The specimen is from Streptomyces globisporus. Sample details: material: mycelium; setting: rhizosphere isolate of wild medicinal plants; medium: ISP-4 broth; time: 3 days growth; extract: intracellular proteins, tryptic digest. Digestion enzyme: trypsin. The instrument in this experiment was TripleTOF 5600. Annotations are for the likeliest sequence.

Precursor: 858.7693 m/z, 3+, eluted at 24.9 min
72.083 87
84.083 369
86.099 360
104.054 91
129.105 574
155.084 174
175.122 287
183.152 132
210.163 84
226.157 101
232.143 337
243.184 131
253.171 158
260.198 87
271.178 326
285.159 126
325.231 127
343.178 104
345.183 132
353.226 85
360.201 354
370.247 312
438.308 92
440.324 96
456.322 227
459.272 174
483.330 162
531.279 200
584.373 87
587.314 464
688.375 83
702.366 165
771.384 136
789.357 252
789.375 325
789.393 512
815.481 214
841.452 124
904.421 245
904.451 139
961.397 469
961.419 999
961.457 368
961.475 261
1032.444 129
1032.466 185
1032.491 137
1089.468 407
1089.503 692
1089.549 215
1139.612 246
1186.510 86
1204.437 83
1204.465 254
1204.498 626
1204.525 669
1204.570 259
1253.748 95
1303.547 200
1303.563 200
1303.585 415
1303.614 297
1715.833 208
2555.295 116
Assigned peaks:
y1 175.122
y2 232.143
y3 360.201
y4 459.272
y6 702.366
y7 789.393
y8 904.421
y9 961.419
y10 1032.466
y11 1089.503
y12 1204.525
y13 1303.585
b2 271.178
b3 370.247
b4 483.330
b5 584.373
y3-NH3 343.178
y7-H2O 771.384
y12-H2O 1186.510
b2-H2O 253.171
b3-NH3 353.226
a2 243.184
internal-VQG 285.159
immonium V 72.083
immonium L/I 86.099
Possible peptides:
* (+43.01)-KVVITKDETTIVDGAGDSDQVQGR | 0.70